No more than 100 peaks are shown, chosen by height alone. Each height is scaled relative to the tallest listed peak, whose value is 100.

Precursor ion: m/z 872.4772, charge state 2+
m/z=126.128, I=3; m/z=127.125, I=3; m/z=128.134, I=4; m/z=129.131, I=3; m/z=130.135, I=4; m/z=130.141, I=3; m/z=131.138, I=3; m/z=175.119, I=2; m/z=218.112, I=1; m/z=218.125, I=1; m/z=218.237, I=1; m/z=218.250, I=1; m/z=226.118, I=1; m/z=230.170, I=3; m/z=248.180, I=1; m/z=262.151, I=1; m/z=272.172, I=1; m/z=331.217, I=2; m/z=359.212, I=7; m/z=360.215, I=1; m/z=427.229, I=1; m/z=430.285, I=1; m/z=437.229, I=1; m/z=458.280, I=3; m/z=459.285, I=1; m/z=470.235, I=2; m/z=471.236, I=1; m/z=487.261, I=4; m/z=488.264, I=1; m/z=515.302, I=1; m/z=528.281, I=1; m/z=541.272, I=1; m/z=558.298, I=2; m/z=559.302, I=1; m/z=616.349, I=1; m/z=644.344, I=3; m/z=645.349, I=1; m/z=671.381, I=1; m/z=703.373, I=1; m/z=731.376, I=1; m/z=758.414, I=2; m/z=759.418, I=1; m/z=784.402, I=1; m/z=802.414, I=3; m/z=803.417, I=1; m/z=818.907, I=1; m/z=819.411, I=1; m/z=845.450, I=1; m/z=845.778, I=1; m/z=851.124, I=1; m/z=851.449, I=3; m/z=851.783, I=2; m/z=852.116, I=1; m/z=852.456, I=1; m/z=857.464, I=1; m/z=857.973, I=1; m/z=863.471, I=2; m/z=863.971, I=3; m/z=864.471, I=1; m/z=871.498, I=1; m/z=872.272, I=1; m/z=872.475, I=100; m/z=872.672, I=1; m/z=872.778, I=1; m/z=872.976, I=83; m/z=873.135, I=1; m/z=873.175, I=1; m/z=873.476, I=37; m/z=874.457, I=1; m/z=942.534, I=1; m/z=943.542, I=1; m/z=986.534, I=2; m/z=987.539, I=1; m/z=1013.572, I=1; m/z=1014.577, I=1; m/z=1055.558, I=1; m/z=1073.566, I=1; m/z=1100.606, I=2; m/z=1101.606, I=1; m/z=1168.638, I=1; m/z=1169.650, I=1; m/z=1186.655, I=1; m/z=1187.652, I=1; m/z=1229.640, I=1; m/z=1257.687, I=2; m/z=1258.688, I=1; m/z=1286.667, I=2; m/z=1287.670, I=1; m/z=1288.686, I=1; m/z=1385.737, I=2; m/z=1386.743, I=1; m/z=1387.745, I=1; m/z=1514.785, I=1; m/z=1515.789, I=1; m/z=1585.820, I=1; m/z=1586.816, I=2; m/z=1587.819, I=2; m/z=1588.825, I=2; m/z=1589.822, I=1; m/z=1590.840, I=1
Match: [TMT6plex]-EVGESAAISLAPGASR
Confidence: 99%
Mods: a TMT 6/10/11-plex tag on the N-terminus
Elemental formula: C71[13C]4H127N20[15N]O26
Monoisotopic mass: 1742.9366 Da
Mass error: +1.9 ppm
Explained intensity: 91%
Backbone bonds with an ion: 12 of 15
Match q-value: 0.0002
Protein match: L-seryl-tRNA(Sec) selenium transferase (selA, A0ABX6NFL0)
Protein's organism: Oceanidesulfovibrio marinus
Residues the ladder does not order: A7-I8, P12-A14
Fragment ions: {"126.128": "reporter ion", "127.125": "reporter ion", "128.134": "reporter ion", "129.131": "reporter ion", "130.135": "reporter ion", "130.141": "reporter ion", "131.138": "reporter ion", "175.119": "y1", "226.118": "int. APG", "230.170": "tag ion", "262.151": "y2", "331.217": "a1", "359.212": "b1", "360.215": "b1 13C", "430.285": "a2", "458.280": "b2", "459.285": "b2 13C", "470.235": "y5-NH3", "471.236": "y5-NH3 13C", "487.261": "y5", "488.264": "y5 13C", "515.302": "b3", "541.272": "y6-NH3", "558.298": "y6", "559.302": "y6 13C", "616.349": "a4", "644.344": "b4", "645.349": "b4 13C", "671.381": "y7", "731.376": "b5", "758.414": "y8", "759.418": "y8 13C", "784.402": "b6-H2O", "802.414": "b6", "803.417": "b6 13C", "863.471": "prec-H2O(2+)", "863.971": "prec-H2O(2+) 13C", "864.471": "prec-H2O(2+) 13C2", "872.475": "prec(2+)", "872.976": "prec(2+) 13C", "873.476": "prec(2+) 13C2", "942.534": "y10", "943.542": "y10 13C", "986.534": "b8", "987.539": "b8 13C", "1013.572": "y11", "1014.577": "y11 13C", "1055.558": "b9-H2O", "1073.566": "b9", "1100.606": "y12", "1101.606": "y12 13C", "1168.638": "b10-H2O", "1169.650": "b10-H2O 13C", "1186.655": "b10", "1187.652": "b10 13C", "1229.640": "y13", "1257.687": "b11", "1258.688": "b11 13C", "1286.667": "y14", "1287.670": "y14 13C", "1385.737": "y15", "1386.743": "y15 13C", "1387.745": "y15 13C2"}

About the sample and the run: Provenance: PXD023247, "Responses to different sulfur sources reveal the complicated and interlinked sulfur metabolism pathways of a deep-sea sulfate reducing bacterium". The sample was taken from Oceanidesulfovibrio marinus. The sample: run type: fraction series; strain: CS1; material: cells. Digestion enzyme: trypsin. Spectra from Q Exactive Plus, fragmentation method HCD.